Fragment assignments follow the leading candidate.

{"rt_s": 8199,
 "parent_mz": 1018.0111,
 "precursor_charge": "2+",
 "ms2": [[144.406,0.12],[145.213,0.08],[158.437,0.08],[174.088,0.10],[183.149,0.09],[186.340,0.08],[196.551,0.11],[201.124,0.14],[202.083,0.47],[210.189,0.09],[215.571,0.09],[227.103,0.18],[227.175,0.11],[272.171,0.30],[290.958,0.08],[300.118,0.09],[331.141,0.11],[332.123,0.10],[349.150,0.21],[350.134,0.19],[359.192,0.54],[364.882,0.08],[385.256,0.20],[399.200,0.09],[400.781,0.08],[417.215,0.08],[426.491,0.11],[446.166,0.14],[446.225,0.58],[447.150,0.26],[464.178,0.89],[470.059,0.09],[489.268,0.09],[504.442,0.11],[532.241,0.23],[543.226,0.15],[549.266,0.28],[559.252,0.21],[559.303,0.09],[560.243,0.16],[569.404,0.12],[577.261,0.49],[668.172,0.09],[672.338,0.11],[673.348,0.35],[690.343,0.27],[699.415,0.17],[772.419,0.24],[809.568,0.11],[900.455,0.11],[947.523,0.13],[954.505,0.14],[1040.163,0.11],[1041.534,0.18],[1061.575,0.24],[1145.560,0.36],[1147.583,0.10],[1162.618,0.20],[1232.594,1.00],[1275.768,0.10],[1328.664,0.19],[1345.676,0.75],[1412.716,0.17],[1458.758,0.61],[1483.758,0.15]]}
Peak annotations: y3+ = 359.192 | y4+ = 446.225 | y5+ = 559.303 | y6+ = 673.348 | y7+ = 772.419 | y10+ = 1145.560 | y11+ = 1232.594 | y12+ = 1345.676 | y13+ = 1458.758 | b2+ = 202.083 | b3+ = 349.150 | b4+ = 464.178 | b5+ = 577.261 | b6+ = 690.343 | b3-H2O+ = 331.141 | b3-NH3+ = 332.123 | b4-H2O+ = 446.166 | b4-NH3+ = 447.150 | b5-H2O+ = 559.252 | b6-H2O+ = 672.338 | a2+ = 174.088 | a5+ = 549.266 | int IS = 201.124 | int II = 227.175 | int SPD = 300.118 | int SFD = 350.134 | int FDII = 489.268
Putative IDs: {"NSFDIIISNC(+57.02)VVNLSPDK": "confident"}
Modifications: carbamidomethylation on C10; Calculated monoisotopic mass: 2034.0092 Da; Precursor mass error: -0.8 ppm; Share of listed intensity explained: 64%; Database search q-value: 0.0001; Taxon: Sparus aurata; Neutral mass: 2034.008 Da; Order not shown by the fragments: N1-S2, N9-V11, P16-K18

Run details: Species: Sparus aurata. Recorded for this sample: material: liver; trial: net handling; time: 45 days. Digestion was done with trypsin. Instrument for these spectra: Q Exactive.